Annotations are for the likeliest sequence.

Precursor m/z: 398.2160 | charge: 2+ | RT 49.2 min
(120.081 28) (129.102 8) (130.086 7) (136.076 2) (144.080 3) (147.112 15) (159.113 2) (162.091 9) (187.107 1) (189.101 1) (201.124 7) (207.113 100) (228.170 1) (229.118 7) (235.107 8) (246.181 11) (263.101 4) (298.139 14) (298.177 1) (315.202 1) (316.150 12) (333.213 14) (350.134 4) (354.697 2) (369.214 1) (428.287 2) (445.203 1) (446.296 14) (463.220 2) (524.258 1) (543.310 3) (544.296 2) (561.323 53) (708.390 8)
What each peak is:
* 147.112 = y1 +K
* 246.181 = y2 +V
* 333.213 = y3 +S
* 446.296 = y4 +L
* 561.323 = y5 +D
* 708.390 = y6 +F
* 354.697 = y6^2
* 235.107 = b2 +SF
* 350.134 = b3 +D
* 463.220 = b4 +L
* 129.102 = y1-18
* 130.086 = y1-17
* 228.170 = y2-18
* 315.202 = y3-18
* 428.287 = y4-18
* 543.310 = y5-18
* 544.296 = y5-17
* 445.203 = b4-18
* 207.113 = a2
* 159.113 = internal SV-28
* 187.107 = internal SV
* 201.124 = internal LS
* 229.118 = internal DL
* 263.101 = internal FD
* 298.139 = internal DLS-18
* 316.150 = internal DLS
* 120.081 = imm(F)
Possible identities:
1) SFDLSVK | near certain, 99%
PTMs: none | Elemental formula: C36H58N8O12 | Calculated mass: 794.4174 Da | Share of listed intensity explained: 94% | Backbone bonds with an ion: 6 of 6 | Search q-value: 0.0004 | From protein: Apolipoprotein B-100 (APOB, P04114) | Species: Homo sapiens | Peptide ends: one end was not made by the enzyme | Order not fixed by the main ion series: none

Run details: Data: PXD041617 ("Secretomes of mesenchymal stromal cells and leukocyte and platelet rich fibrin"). Species: Homo sapiens. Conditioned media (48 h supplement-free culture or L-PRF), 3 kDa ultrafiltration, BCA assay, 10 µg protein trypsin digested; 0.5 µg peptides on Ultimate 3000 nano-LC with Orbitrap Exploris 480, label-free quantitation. Sample conditions: material: L-PRF conditioned medium; extract: conditioned medium, 3 kDa ultrafiltration. Digest: trypsin. Precursors were fragmented using HCD.